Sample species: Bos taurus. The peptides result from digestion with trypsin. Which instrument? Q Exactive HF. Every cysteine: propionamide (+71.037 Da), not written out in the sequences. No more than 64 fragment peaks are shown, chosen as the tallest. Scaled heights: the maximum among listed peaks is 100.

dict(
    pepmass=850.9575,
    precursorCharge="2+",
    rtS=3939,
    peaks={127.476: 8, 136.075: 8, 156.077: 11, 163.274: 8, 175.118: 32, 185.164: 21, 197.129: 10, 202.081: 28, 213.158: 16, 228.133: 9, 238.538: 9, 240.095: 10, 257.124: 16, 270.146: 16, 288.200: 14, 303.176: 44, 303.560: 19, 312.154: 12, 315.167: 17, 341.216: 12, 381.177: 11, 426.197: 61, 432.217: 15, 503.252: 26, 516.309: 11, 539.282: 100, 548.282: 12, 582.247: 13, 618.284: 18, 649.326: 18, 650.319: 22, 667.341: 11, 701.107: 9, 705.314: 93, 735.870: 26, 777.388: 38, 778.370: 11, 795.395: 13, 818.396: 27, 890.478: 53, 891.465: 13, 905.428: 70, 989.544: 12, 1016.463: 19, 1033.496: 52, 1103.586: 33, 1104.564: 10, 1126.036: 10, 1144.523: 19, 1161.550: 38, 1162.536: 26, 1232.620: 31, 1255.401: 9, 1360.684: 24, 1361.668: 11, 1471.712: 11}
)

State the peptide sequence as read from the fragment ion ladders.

The neutral mass calculated from the precursor m/z 850.9575 and charge 2+ is 1699.900 Da.

y ions read from the C-terminal end; the starting point is water plus a proton (19.018):
y1 175.118: +156.100 = R
y2 288.200: +113.082 = L/I
y4 548.282: +260.082 = a mass that would fit E + M
y5 649.326: +101.044 = T
y6 777.388: +128.062 = Q
y7 890.478: +113.090 = L/I
y8 989.544: +99.066 = V
y9 1103.586: +114.042 = N
y10 1232.620: +129.034 = E
y11 1360.684: +128.064 = Q
What remains between the final y ion and the whole peptide (MH+)? 340.22 = an open gap

Reading the b ions from the N-terminus, with a proton (1.007) as the start:
b2 213.158: +212.151 = a mass that would fit L/I + V
b3 341.216: +128.058 = Q

From these steps alone: [212.151 Da]QQENVLQT[260.082 Da]LR. I and L are not distinguished.

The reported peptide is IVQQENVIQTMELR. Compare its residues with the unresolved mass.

- IV: calculated 212.152, observed 212.151
- ME: calculated 260.083, observed 260.082
Total: 1699.893 Da calculated, 1699.900 Da from the precursor.

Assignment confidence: very high, 99%
Identified fragments: 175.12 y1, 288.20 y2, 548.28 y4, 649.33 y5, 777.39 y6, 890.48 y7, 989.54 y8, 1103.59 y9, 1232.62 y10, 1360.68 y11, 213.16 b2, 341.22 b3, 1471.71 y12-NH3, 735.87 y12-H2O^2, 185.16 a2